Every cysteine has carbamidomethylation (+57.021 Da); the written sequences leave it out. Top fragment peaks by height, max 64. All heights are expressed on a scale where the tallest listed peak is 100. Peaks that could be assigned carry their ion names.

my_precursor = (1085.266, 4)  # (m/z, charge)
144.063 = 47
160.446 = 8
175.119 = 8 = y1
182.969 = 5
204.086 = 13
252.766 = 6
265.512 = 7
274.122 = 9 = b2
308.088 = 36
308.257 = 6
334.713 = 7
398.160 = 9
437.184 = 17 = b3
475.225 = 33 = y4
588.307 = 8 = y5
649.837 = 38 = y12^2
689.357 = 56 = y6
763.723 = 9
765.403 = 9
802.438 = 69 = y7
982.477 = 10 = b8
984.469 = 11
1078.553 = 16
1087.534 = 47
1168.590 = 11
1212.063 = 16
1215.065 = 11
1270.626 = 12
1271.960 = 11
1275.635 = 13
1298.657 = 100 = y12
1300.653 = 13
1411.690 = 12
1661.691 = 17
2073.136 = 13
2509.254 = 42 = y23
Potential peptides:
#1 LCYVALDFEQEM(ox)ATAASSSSLEKSYELPDGQVITIGNER	90%
Modified residues: oxidation on M12 | Elemental formula: C186H293N47O68S2 | Calculated monoisotopic mass: 4337.0355 Da | Intensity explained: 52% | Cleavages seen: 10 of 38 | Measured neutral mass: 4337.035 Da | Order not fixed by the main ion series: L1-C2, V4-F8, E9-A16, S17-L27, P28-V32, G36-E38

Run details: The sample material stems from Homo sapiens. Experimental condition: material: kidney glomeruli (laser-microdissected, FFPE biopsy); clinical group: primary focal segmental glomerulosclerosis. For digestion, trypsin was used. Spectra from Q Exactive.